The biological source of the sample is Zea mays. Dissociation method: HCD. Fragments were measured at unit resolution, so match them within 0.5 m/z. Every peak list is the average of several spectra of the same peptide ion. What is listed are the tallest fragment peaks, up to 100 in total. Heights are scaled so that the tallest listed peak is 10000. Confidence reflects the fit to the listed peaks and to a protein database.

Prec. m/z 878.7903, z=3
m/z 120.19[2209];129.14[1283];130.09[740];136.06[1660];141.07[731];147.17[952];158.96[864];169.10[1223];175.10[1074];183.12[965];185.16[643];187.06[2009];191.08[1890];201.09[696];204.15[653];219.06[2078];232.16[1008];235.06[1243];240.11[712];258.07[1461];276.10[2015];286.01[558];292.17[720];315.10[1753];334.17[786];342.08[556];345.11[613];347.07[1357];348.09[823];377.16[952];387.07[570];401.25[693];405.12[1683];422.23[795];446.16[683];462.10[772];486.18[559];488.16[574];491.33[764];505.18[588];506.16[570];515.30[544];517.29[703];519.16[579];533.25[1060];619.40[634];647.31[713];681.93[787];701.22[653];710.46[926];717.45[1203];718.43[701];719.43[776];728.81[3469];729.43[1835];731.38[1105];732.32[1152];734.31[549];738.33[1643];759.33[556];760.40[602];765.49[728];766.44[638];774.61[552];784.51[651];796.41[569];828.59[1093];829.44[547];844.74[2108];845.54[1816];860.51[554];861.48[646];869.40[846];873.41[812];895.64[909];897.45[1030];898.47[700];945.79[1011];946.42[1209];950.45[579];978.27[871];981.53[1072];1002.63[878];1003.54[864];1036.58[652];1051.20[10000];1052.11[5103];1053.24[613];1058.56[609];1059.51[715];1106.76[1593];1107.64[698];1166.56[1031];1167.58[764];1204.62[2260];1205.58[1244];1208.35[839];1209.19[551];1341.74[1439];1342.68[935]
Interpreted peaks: 147.17 (y1 +K), 347.07 (y3 +AE), 446.16 (y4 +V), 517.29 (y5 +A), 765.49 (y7 +TF), 1036.58 (y10 +TAV), 1204.62 (y12 +PA), 1341.74 (y13 +H), 796.41 (y15++ +HI), 895.64 (y17++ +TP), 1002.63 (y19++ +IT), 1051.20 (y20++ +P), 219.06 (b2 +AF), 405.12 (b4 +GE), 946.42 (b9), 1059.51 (b20++), 129.14 (y1-H2O), 201.09 (b2-H2O), 387.07 (b4-H2O), 191.08 (a2), 377.16 (a4), 258.07 (b3-H2O or y2-H2O), 276.10 (y2 or b3), 120.19 (F immonium), 1205.58 (y12 isotope), 1342.68 (y13 isotope)
Possible identities: {"AFGEQ(deam)PITTPHIHPATAVTFAVAEK": 0.99}
Formula: C121H184N30O36
Theoretical neutral mass: 2633.3490 Da
Bond coverage: 15 of 24
Order not fixed by the main ion series: A1-F2, G3-E4, I7-T8, H11-I12, P14-A15, T16-V18, T19-F20, A23-E24